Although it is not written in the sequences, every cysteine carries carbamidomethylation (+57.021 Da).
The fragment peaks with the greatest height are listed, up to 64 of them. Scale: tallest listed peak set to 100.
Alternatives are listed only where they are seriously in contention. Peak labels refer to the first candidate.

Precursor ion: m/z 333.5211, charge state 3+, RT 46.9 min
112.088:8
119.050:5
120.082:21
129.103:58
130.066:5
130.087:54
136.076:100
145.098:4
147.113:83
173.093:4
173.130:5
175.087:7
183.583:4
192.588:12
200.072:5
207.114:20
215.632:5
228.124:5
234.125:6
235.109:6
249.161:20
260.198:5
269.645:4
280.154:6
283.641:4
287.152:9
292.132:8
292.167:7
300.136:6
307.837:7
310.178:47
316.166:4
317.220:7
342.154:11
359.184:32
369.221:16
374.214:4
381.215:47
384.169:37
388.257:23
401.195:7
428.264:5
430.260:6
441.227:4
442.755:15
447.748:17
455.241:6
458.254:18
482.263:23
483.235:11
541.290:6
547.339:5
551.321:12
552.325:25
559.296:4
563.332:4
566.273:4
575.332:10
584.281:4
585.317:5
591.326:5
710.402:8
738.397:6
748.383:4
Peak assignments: 112.088 [imm(R-NH3)]; 120.082 [imm(F)]; 129.103 [y1-H2O]; 130.087 [y1-NH3]; 136.076 [imm(Y)]; 145.098 [int. TA-CO]; 147.113 [y1]; 173.093 [int. TA]; 207.114 [int. AY-CO]; 234.125 [a2]; 235.109 [int. AY]; 292.167 [y2-H2O]; 310.178 [y2]; 369.221 [y6++]; 381.215 [y3]; 401.195 [b3-NH3]; 428.264 [int. RVTA]; 442.755 [y7++]; 482.263 [y4]
Best candidate: NFRVTAYK
Confidence: secure
Mods: none | Theoretical neutral mass: 997.5345 Da | Precursor mass error: +7.0 ppm | Backbone bonds with an ion: 6 of 7 | Source protein: Thyroid hormone receptor-associated protein 3 (THRAP3, Q9Y2W1) | Location: 520-527 | Taxon: Homo sapiens

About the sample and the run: Taxonomy: Homo sapiens. Protease for the digest: trypsin. Fragmentation method: HCD.